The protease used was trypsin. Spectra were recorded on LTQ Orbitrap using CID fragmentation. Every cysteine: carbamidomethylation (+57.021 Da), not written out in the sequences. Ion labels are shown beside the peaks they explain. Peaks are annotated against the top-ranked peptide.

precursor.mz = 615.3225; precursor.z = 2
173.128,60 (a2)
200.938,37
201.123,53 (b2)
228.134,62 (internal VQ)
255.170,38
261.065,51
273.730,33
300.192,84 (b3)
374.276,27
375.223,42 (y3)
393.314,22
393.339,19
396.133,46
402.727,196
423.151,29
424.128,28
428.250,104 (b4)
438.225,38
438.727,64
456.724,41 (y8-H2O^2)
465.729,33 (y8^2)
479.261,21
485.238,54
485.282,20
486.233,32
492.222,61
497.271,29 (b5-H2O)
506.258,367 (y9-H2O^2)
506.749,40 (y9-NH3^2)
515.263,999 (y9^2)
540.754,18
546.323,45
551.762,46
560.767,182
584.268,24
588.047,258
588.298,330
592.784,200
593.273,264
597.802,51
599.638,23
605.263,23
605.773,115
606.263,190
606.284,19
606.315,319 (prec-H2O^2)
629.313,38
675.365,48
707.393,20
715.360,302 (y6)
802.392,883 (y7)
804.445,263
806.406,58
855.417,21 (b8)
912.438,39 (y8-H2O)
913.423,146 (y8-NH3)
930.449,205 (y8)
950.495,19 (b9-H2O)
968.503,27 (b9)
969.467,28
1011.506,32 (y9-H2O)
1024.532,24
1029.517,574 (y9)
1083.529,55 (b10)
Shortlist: {"TVVQSPNELDK": "99%"}
PTMs: none | Chemical formula: C52H88N14O20 | Theoretical neutral mass: 1228.6299 Da | Precursor mass error: +0.4 ppm | Bonds covered: 7 of 10 | Observed mass: 1228.630 Da | Peptide ends: one end was not made by the enzyme | Order taken from the database: T1-V2, P6-E8